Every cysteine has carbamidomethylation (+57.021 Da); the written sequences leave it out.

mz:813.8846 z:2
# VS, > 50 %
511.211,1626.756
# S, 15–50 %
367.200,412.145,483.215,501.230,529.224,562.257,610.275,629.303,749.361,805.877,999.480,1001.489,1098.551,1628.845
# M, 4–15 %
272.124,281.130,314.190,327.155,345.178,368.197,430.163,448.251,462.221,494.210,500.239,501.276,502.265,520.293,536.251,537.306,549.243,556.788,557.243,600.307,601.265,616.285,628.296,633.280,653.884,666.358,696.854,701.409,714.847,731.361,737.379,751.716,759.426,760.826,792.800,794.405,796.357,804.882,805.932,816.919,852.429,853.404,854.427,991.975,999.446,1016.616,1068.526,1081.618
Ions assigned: {"367.20": "y3", "537.31": "y5", "666.36": "y6", "737.38": "y7", "999.48": "y9", "500.24": "y9^2+", "1098.55": "y10", "749.36": "y15^2+", "430.16": "b5", "529.22": "b6", "628.30": "b7", "412.15": "b5-18", "511.21": "b6-18", "610.28": "b7-18", "501.23": "a6", "804.88": "prec-18^2+", "272.12": "int(AEA)"}
Top candidate: EADGGVVFDAEAVYGK, probability 99%
Calculated mass: 1625.7573 Da; Precursor mass error: -1.6 ppm; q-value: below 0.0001; From protein: Phosphoribosyl-AMP cyclohydrolase (hisI, B2UPH1); Protein positions: 146-161; Species: Akkermansia muciniphila; Neutral mass: 1625.755 Da; Residues whose order the peaks leave open: A2-G5, F8-D9, A12-V13, Y14-K16

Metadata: The sample was prepared from Akkermansia muciniphila ATCC BAA-835. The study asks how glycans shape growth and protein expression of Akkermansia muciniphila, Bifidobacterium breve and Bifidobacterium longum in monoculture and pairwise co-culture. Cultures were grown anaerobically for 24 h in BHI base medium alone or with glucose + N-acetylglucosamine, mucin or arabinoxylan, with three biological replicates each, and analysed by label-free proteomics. Sample conditions: strain: ATCC BAA-835; treatment: monoculture; medium: BHI base medium; material: cell pellet; time: 24 h. Protease for the digest: trypsin. Analysis was carried out on timsTOF Pro.